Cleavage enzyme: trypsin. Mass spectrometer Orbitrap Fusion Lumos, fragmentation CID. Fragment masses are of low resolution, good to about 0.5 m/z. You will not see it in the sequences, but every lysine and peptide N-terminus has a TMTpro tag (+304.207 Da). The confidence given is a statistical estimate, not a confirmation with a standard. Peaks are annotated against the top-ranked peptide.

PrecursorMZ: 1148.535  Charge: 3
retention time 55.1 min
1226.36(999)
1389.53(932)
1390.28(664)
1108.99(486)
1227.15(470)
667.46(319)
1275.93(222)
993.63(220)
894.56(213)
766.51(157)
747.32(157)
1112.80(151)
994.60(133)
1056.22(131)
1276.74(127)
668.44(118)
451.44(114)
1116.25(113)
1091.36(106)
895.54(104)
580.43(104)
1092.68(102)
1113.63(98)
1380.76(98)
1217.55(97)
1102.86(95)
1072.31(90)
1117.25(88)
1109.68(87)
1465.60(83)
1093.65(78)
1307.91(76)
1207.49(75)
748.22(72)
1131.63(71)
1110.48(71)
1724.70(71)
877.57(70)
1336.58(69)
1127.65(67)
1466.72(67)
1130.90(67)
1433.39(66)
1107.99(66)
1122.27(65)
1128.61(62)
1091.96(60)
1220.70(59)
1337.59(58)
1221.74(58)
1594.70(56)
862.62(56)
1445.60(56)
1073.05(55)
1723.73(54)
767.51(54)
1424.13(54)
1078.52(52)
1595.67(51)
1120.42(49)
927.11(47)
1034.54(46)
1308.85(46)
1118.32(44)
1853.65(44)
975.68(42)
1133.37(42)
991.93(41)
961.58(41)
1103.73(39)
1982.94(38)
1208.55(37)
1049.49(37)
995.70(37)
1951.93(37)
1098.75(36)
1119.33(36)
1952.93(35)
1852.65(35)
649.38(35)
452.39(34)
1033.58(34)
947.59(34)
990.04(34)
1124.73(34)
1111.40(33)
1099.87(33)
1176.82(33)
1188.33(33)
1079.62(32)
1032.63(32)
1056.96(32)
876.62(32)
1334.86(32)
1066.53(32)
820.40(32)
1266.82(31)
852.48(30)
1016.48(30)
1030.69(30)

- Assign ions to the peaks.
  y1 451.44
y2 580.43
y3 667.46
y4 766.51
y5 894.56
y6 993.63
y7 1092.68
y8 1220.70
y14^2 990.04
b5 820.40
b7 1078.52
b8 1207.49
b9 1336.58
b10 1465.60
b11 1594.70
b12 1723.73
b13^2 927.11
b15^2 1056.22
b16^2 1112.80
b18^2 1226.36
b19^2 1275.93
b21^2 1389.53
y3-18 649.38
y5-18 876.62
y5-17 877.57
y6-18 975.68
y1 M+1 452.39
y3 M+1 668.44
y4 M+1 767.51
y5 M+1 895.54
y6 M+1 994.60
b7 M+1 1079.62
y7 M+1 1093.65
b8 M+1 1208.55
b9 M+1 1337.59
b10 M+1 1466.72
b11 M+1 1595.67
b12 M+1 1724.70

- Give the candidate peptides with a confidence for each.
  GAEEEEEEEEEEEEELQVVQVSEK (90%)